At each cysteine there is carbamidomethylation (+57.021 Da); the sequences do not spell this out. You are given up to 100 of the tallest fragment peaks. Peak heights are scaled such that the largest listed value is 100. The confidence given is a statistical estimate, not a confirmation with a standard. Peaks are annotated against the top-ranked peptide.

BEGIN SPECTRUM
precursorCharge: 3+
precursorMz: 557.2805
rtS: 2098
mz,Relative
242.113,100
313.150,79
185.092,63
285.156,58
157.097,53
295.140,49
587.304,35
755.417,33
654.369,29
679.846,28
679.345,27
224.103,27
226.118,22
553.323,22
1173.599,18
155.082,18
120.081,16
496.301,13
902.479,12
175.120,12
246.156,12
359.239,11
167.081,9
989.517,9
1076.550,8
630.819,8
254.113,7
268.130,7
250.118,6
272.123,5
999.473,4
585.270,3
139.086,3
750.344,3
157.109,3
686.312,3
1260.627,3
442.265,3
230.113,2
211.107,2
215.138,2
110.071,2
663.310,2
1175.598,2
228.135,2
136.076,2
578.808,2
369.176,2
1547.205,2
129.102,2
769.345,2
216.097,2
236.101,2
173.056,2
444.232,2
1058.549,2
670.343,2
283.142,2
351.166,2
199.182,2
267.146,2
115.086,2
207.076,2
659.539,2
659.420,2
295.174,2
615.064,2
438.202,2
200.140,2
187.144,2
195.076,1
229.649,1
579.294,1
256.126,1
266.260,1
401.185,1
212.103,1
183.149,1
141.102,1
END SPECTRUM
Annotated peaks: 175.120 is y1+ | 246.156 is y2+ | 359.239 is y3+ | 496.301 is y4+ | 553.323 is y5+ | 654.369 is y6+ | 755.417 is y7+ | 902.479 is y8+ | 989.517 is y9+ | 1076.550 is y10+ | 1173.599 is y11+ | 587.304 is y11++ | 1260.627 is y12+ | 630.819 is y12++ | 679.345 is y13++ | 185.092 is b2+ | 242.113 is b3+ | 313.150 is b4+ | 157.109 is y1-H2O+ | 1058.549 is y10-H2O+ | 670.343 is y13-H2O++ | 167.081 is b2-H2O+ | 224.103 is b3-H2O+ | 295.140 is b4-H2O+ | 663.310 is b8-H2O+ | 750.344 is b9-H2O+ | 157.097 is a2+ | 285.156 is a4+ | 155.082 is int(PG) | 226.118 is int(PGA) | 254.113 is int(SPS-H2O) | 272.123 is int(SPS) | 369.176 is int(PSPS) | 110.071 is immonium H | 120.081 is immonium F | 679.846 is y13++ isotope
Peptide: SPGAPSPSSFTTGHLAR - very strong
Precursor mass error: -1.4 ppm
Bond coverage: 15 of 16
From protein: Ras and Rab interactor 1 (RIN1, Q13671)
Neutral mass: 1668.820 Da
Residues whose order the peaks leave open: S1-P2

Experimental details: Sample origin: Homo sapiens. Peptides were fragmented with HCD.